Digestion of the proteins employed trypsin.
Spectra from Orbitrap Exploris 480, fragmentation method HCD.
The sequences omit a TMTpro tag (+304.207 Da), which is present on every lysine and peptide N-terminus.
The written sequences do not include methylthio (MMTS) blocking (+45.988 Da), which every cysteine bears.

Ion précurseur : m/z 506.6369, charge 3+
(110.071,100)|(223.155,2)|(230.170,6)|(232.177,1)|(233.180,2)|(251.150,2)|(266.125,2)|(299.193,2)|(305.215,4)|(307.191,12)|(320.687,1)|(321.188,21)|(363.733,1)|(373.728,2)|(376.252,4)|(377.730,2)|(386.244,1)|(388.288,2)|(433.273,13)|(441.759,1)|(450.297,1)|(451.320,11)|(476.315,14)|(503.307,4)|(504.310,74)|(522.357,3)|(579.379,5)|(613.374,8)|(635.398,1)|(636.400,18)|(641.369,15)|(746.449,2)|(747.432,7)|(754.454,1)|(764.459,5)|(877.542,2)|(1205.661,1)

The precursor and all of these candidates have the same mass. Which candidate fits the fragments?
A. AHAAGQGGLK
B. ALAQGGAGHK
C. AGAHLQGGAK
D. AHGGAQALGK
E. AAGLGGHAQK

Answer: C (AGAHLQGGAK).

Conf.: 99%
Assignments: Imm-H at 110.071; internal HL-CO at 223.155; internal HL at 251.150; internal GAH at 266.125; intact tag at 305.215; b4 2+ at 321.188; b1 at 376.252; b5 2+ at 377.730; b2 at 433.273; b6 2+ at 441.759; y1 at 451.320; a3 at 476.315; b3 at 504.310; y2 at 522.357; y3 at 579.379; a4 at 613.374; y4 at 636.400; b4 at 641.369; y5-NH3 at 747.432; b5 at 754.454; y5 at 764.459; y6 at 877.542